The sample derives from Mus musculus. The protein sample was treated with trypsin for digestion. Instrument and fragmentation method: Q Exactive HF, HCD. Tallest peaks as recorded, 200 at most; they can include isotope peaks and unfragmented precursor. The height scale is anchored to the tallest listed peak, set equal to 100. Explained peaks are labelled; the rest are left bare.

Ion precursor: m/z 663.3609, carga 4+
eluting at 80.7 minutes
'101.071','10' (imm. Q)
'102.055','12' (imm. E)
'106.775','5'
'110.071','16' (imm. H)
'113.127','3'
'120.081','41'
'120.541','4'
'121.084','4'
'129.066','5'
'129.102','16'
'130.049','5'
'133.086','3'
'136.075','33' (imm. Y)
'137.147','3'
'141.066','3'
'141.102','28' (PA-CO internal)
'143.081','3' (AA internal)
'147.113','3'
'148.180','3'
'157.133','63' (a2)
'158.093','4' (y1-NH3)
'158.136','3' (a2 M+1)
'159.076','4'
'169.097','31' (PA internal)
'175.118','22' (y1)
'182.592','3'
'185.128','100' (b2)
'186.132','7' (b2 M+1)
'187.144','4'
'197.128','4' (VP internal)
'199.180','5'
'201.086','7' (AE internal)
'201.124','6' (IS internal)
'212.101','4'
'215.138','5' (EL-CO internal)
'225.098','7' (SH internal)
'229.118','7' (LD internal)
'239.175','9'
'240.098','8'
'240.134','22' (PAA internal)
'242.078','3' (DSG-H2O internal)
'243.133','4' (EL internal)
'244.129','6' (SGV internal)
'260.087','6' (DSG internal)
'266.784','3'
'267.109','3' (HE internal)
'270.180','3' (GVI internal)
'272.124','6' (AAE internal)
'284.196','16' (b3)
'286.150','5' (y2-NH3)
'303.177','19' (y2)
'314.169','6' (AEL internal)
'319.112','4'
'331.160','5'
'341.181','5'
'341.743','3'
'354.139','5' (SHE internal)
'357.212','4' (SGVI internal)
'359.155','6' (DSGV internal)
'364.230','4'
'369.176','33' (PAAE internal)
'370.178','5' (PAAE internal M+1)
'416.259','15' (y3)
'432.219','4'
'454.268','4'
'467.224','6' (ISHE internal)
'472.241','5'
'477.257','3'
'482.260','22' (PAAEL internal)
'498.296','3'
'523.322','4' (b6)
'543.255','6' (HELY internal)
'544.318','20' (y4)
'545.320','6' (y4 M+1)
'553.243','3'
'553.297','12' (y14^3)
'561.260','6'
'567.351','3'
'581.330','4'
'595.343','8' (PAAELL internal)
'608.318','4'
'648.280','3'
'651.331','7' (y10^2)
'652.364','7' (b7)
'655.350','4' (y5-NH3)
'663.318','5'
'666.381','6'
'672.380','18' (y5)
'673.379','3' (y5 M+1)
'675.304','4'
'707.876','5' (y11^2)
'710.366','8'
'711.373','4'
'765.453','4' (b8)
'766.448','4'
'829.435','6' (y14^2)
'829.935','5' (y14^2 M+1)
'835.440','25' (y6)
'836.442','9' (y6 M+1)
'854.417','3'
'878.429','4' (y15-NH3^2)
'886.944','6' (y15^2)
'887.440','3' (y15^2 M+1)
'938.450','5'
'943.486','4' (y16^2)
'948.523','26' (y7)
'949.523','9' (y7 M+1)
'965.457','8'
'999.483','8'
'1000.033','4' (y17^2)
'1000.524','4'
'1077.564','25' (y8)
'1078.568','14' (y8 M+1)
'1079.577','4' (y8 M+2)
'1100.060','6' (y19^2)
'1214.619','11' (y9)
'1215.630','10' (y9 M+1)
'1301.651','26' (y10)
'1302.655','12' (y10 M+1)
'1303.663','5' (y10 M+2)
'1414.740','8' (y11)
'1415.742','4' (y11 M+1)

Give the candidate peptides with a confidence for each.
ALVPAAELLDSGVISHELYQQLQR (near certain, 99%)

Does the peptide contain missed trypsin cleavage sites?
Zero.

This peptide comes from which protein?
Plectin (Plec, Q9QXS1), residues 3123 to 3146.